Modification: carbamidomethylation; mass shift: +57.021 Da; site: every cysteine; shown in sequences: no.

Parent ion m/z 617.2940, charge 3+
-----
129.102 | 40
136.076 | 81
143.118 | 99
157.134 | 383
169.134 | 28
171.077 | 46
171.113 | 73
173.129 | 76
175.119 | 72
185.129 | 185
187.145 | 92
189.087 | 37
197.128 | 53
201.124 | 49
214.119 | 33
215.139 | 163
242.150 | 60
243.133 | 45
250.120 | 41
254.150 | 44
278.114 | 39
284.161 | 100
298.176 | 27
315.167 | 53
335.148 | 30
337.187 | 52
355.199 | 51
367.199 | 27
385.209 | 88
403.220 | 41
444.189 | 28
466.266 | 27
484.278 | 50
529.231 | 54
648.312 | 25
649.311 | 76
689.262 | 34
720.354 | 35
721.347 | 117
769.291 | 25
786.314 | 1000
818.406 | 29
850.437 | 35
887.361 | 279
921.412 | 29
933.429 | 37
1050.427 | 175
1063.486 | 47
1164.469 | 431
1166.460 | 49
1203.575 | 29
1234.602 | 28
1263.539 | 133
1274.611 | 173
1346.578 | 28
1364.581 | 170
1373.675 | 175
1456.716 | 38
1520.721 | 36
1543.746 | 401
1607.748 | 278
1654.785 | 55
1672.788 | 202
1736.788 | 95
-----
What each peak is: 136.08 (Imm-Y), 157.13 (a(2)), 171.08 (int(ST-H2O)), 173.13 (int(LS-CO)), 175.12 (y(1)), 185.13 (b(2)), 187.15 (int(TI-CO)), 189.09 (int(ST)), 197.13 (int(TI-H2O)), 201.12 (int(LS)), 214.12 (int(VN)), 215.14 (int(TI)), 250.12 (int(NY-CO)), 254.15 (b(3)-H2O), 278.11 (int(NY)), 315.17 (int(TVN)), 335.15 (y(2)), 355.20 (b(4)-H2O), 403.22 (int(STIT)), 444.19 (y(7)^2+), 529.23 (y(4)), 689.26 (y(5)), 769.29 (y(6)-NH3), 786.31 (y(6)), 887.36 (y(7)), 1050.43 (y(8)), 1164.47 (y(9)), 1263.54 (y(10)), 1346.58 (y(11)-H2O), 1364.58 (y(11))
Potential peptides:
  ALSTITVNYTPCGHCR | confident, 99%
Modifications: only the fixed ones
Elemental formula: C77H124N24O25S2
Calculated monoisotopic mass: 1848.8611 Da
Explained intensity: 59%
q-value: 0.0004
Stretches of unproven order: A1-L2, S3-I5, G13-H14

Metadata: Sample organism: Enterobacter cloacae. Sample details: strain: ATCC 23355; material: cell lysate; extract: streptavidin enrichment of click-labelled proteins. The peptides come from proteins digested with trypsin. Mass spectrometer: Q Exactive Plus. Processing: isotope clusters collapsed and converted to charge 1; other peaks left as measured.